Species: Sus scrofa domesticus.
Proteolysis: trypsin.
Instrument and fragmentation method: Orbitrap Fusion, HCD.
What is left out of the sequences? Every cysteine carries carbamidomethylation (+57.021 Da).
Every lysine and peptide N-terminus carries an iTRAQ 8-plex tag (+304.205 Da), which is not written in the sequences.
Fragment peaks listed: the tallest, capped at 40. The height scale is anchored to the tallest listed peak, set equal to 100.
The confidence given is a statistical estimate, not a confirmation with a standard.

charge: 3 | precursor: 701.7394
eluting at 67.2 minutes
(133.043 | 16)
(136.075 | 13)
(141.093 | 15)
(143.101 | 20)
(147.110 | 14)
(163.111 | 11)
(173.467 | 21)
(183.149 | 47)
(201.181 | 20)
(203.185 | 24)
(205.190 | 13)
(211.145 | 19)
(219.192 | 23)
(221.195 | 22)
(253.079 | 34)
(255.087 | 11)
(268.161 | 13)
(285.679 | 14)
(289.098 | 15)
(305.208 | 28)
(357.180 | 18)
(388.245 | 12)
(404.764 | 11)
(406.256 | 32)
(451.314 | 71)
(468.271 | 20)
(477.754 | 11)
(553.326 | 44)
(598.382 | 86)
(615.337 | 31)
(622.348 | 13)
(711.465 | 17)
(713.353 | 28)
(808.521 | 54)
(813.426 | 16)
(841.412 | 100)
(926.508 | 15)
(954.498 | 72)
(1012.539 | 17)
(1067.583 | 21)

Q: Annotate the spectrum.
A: y1 +K 451.314, y2 +F 598.382, y3 +I 711.465, y4 +P 808.521, y4++ 404.764, b1 +T 406.256, b2 +F 553.326, b3 +C 713.353, b4 +Q 841.412, b5 +L 954.498, b6 +I 1067.583, PI-CO internal 183.149, PI internal 211.145, C(cam) immonium 133.043, intact tag 305.208

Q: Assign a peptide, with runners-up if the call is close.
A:
1. TFCQLILDPIFK | confident